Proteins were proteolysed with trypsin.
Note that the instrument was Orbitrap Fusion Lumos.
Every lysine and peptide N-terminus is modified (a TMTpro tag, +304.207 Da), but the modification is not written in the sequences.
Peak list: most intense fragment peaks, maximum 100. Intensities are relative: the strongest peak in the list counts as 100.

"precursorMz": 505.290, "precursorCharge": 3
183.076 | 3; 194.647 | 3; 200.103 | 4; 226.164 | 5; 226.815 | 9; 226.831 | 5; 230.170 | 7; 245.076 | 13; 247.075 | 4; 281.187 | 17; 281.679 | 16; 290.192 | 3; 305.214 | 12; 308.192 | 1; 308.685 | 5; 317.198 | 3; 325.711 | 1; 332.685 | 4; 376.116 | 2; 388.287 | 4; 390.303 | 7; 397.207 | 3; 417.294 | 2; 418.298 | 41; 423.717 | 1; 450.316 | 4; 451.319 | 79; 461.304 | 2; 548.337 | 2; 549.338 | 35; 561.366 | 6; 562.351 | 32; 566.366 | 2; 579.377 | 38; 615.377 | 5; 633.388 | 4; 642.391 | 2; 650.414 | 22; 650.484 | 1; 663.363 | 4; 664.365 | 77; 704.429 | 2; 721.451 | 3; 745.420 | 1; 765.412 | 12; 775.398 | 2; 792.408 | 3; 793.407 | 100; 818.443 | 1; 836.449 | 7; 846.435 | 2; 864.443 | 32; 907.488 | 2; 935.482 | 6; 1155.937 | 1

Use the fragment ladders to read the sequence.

Given a precursor m/z of 505.290 and a charge of 3+, the neutral mass equals 1512.848 Da.

y ladder as read from the C-terminus, with water plus a proton (19.018) as the base:
y1 451.319: +432.301 = K(+304.21)
y2 579.377: +128.058 = Q
y3 650.414: +71.037 = A
y4 721.451: +71.037 = A
End of the y ladder to MH+: 792.40 = a gap (residues unknown)

b ions: N-terminus first, starting mass one proton (1.007):
b1 418.298: +417.291 = L/I with the terminal +304.21
b2 549.338: +131.040 = M
b3 664.365: +115.027 = D
b4 793.407: +129.042 = E
b5 864.443: +71.036 = A
b6 935.482: +71.039 = A
Between the last b ion and the whole peptide (MH+ - H2O): 560.36 = possibly K(+304.21) + Q (order not shown)

Spectrum assigned to LMDEAAQK (calc. 1512.847 Da). The steps do not tell L from I, so the letters chosen there are not shown by the ladders.

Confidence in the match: confident, 99%
Assigned peaks: 200.103 internal AQ, 226.164 y1^2, 245.076 internal DE, 247.075 internal MD, 281.679 y2-NH3^2, 290.192 y2^2, 305.214 intact tag, 317.198 y3-NH3^2, 325.711 y3^2, 376.116 internal MDE, 390.303 a1, 418.298 b1, 451.319 y1, 549.338 b2, 561.366 y2-H2O, 562.351 y2-NH3, 579.377 y2, 633.388 y3-NH3, 650.414 y3, 664.365 b3, 704.429 y4-NH3, 721.451 y4, 765.412 a4, 775.398 b4-H2O, 793.407 b4, 836.449 a5, 846.435 b5-H2O, 864.443 b5, 907.488 a6, 935.482 b6